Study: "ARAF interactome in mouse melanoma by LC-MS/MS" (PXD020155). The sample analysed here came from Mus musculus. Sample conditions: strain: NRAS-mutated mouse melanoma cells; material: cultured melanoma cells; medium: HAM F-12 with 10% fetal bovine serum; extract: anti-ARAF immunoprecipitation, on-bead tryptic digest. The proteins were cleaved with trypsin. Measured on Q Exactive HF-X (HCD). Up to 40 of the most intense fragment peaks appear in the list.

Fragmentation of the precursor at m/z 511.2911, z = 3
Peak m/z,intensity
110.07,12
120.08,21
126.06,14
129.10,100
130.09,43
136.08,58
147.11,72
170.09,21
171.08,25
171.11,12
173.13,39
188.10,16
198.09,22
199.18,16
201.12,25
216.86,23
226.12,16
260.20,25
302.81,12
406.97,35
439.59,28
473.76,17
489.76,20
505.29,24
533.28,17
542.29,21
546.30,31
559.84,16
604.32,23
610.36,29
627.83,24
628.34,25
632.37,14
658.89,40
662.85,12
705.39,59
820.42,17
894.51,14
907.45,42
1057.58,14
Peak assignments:
147.11,y1 +K
260.20,y2 +I
559.84,y9(2+)
610.36,y10(2+) +T
658.89,y11(2+) +P
439.59,y11(3+)
129.10,y1-H2O
130.09,y1-NH3
198.09,b2-H2O
489.76,b9-H2O(2+)
546.30,b10-H2O(2+)
627.83,b11-H2O(2+)
188.10,a2
505.29,precursor-H2O(3+)
136.08,Y immonium
628.34,b11-H2O(2+) isotope
ID: QSPTLQRNALYIK
How sure: 90%
Mods: none; Precursor mass error: -0.2 ppm; Organism: Mus musculus; Measured neutral mass: 1530.851 Da